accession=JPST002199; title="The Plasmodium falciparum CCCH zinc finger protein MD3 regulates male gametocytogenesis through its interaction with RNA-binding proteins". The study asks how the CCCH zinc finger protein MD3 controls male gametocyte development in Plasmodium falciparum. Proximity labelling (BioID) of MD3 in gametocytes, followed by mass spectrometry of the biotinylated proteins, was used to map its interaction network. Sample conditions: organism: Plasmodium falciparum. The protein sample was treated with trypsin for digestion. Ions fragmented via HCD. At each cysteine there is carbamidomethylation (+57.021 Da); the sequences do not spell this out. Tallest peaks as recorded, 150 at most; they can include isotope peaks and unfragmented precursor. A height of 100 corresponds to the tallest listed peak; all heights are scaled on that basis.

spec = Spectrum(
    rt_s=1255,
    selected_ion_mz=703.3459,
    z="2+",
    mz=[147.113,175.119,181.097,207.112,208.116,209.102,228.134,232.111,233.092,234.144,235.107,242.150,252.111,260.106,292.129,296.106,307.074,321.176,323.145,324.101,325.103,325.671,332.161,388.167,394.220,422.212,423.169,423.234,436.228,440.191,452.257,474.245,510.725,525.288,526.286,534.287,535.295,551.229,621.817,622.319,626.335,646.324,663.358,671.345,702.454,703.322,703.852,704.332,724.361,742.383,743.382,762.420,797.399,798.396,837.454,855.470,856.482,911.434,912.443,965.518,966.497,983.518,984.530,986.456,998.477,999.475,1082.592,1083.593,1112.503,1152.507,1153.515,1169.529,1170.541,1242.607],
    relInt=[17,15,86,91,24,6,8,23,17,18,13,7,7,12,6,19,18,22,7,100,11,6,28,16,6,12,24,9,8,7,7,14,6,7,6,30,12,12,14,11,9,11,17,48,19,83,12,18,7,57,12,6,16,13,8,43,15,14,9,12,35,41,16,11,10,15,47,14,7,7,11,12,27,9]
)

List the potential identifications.
YCVQIAHNVSSK
Probability: 0.99
Runners-up: none

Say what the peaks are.
147.113,y1
234.144,y2
321.176,y3
534.287,y5
671.345,y6
742.383,y7
855.470,y8
983.518,y9
1082.592,y10
621.817,y11²⁺
324.101,b2
423.169,b3
551.229,b4
986.456,b8
837.454,y8-H2O
965.518,y9-H2O
966.497,y9-NH3
296.106,a2
209.102,AH internal
228.134,VQ internal
232.111,CV-CO internal
242.150,QI internal
260.106,CV internal
323.145,AHN internal
388.167,CVQ internal
422.212,AHNV internal
436.228,IAHN internal
325.103,b2 M+1
535.295,y5 M+1
622.319,y11²⁺ M+1
743.382,y7 M+1
984.530,y9 M+1
1083.593,y10 M+1

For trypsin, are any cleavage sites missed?
None were missed.